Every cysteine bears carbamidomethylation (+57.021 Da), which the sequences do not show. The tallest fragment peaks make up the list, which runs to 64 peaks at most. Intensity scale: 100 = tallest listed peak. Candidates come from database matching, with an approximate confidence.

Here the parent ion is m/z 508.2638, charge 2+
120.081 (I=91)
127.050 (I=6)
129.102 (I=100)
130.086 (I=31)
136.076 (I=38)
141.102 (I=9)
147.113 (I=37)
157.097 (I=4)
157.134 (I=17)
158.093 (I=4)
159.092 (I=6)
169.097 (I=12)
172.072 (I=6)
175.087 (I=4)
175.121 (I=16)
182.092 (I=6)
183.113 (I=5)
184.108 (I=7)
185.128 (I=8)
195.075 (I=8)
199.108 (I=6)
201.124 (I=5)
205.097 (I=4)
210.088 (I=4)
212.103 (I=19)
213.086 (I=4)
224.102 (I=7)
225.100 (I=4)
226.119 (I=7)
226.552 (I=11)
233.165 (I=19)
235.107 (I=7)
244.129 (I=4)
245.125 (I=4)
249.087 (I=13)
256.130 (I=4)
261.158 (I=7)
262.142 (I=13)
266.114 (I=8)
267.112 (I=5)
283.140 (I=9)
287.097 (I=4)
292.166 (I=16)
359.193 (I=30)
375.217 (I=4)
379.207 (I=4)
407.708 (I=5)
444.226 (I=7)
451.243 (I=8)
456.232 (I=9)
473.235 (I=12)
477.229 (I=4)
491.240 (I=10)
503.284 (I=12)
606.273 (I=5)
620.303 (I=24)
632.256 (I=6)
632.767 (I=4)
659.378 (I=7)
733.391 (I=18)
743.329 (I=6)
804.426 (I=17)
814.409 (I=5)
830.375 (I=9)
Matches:
- NPAIFNPDK, almost certain
Modified residues: none | Formula: C46H70N12O14 | Mass error: -0.4 ppm | Cleavages seen: 8 of 8 | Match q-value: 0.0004 | Protein: Glutamate--tRNA ligase (gltX, H9UAR2) | Protein positions: 313-321
Ions assigned:
imm(F) 120.08
y1-H2O 129.10
y1-NH3 130.09
internal PA-CO 141.10
y1 147.11
internal AI-CO 157.13
internal PA 169.10
a2 184.11
internal AI 185.13
b2-NH3 195.08
b2 212.10
internal PD 213.09
internal IF-CO 233.17
y2-H2O 244.13
internal IF 261.16
y2 262.14
b3-NH3 266.11
b3 283.14
y3 359.19
y8^2 451.24
y4 473.24
y5 620.30
y6 733.39
y7 804.43

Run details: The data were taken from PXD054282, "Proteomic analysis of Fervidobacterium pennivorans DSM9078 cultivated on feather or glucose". The sample derives from Fervidobacterium pennivorans DSM 9078. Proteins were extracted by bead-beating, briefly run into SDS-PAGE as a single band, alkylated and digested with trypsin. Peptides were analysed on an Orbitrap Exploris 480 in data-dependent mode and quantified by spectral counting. Conditions of this sample: strain: DSM 9078; genome: CP003260. Peptides were generated by digestion with trypsin. Note that the instrument was Orbitrap Exploris 480.